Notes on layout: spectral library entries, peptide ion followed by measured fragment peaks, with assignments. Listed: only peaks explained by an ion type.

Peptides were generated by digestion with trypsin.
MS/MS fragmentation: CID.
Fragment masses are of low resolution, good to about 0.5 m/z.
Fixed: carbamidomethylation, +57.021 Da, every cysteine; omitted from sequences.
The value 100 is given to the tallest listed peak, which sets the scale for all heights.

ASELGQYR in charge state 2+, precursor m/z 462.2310
159.05, Intensität 4 "b2"
175.13, Intensität 2 "y1"
270.15, Intensität 13 "b3-H2O"
288.09, Intensität 14 "b3"
338.25, Intensität 12 "y2"
374.26, Intensität 8 "y6-H2O 2+"
383.25, Intensität 19 "y6 2+ or b4-H2O"
466.20, Intensität 4 "y3"
506.23, Intensität 3 "y4-NH3"
523.20, Intensität 100 "y4"
524.18, Intensität 9 "y4 iso1"
568.18, Intensität 3 "b6-H2O"
586.26, Intensität 3 "b6"
636.33, Intensität 40 "y5"
637.33, Intensität 5 "y5 iso1"
765.38, Intensität 14 "y6"
766.39, Intensität 3 "y6 iso1"
Posterior probability: 99%

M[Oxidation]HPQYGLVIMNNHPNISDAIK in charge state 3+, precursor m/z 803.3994
285.19, Intensität 5 "b2"
331.41, Intensität 3 "y3"
611.98, Intensität 3 "y11 2+"
673.24, Intensität 2 "b5"
677.55, Intensität 5 "y12 2+"
843.56, Intensität 4 "b7"
857.48, Intensität 25 "y8"
858.55, Intensität 12 "y8 iso1"
868.47, Intensität 7 "y16 2+"
942.46, Intensität 5 "b8"
950.22, Intensität 11 "y17 2+"
994.53, Intensität 4 "y9"
1014.14, Intensität 3 "y18 2+"
1039.67, Intensität 15 "b18 2+"
1053.94, Intensität 8 "y19-H2O 2+ or y19-NH3 2+"
1062.85, Intensität 100 "y19 2+"
1075.31, Intensität 17 "b19 2+"
1131.86, Intensität 9 "b20 2+"
1222.58, Intensität 3 "y11"
1466.74, Intensität 3 "y13"
Posterior probability: 99%